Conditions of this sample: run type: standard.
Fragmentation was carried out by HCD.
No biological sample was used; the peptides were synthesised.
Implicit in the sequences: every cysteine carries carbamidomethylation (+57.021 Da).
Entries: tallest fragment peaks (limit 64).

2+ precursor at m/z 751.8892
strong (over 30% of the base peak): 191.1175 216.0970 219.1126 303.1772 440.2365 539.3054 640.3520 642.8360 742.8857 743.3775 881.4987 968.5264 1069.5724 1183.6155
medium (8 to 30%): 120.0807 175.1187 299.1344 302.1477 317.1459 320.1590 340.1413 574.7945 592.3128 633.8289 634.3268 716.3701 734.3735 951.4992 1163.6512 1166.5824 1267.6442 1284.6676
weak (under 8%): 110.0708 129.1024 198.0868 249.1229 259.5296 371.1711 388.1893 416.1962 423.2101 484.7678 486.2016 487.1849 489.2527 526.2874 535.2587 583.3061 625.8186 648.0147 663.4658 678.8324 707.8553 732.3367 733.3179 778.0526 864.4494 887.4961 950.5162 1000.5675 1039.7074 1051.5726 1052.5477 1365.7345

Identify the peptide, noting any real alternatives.
AFTNTSQLTVHQR (confident)

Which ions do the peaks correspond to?
H immonium = 110.0708, F immonium = 120.0807, y1 = 175.1187, a2 = 191.1175, int. TN-H2O = 198.0868, int. TN = 216.0970, b2 = 219.1126, int. FT = 249.1229, int. TNT-H2O = 299.1344, b3-H2O = 302.1477, y2 = 303.1772, int. TNT = 317.1459, b3 = 320.1590, b4-H2O = 416.1962, y3-NH3 = 423.2101, y3 = 440.2365, y8²⁺ = 484.7678, y9-H2O²⁺ = 526.2874, y4 = 539.3054, y10-H2O²⁺ = 583.3061, y10²⁺ = 592.3128, y11-H2O²⁺ = 633.8289, y11-NH3²⁺ = 634.3268, y5 = 640.3520, y11²⁺ = 642.8360, y12-NH3²⁺ = 707.8553, y12²⁺ = 716.3701, b7-H2O = 732.3367, b7-NH3 = 733.3179, precursor-H2O²⁺ = 742.8857, precursor-NH3²⁺ = 743.3775, y7 = 881.4987, y8-H2O = 950.5162, y8-NH3 = 951.4992, y8 = 968.5264, y9-H2O = 1051.5726, y9-NH3 = 1052.5477, y9 = 1069.5724, y10-NH3 = 1166.5824, y10 = 1183.6155, y11-NH3 = 1267.6442, y11 = 1284.6676

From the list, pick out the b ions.
b2 and b3.

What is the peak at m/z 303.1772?
m/z 303.1772 is labelled y2, which refers to the last 2 residues (QR), charge 1+.

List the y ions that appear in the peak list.
y1, y2, y3, y4, y5, y7, y8, y9, y10, y11 and y12.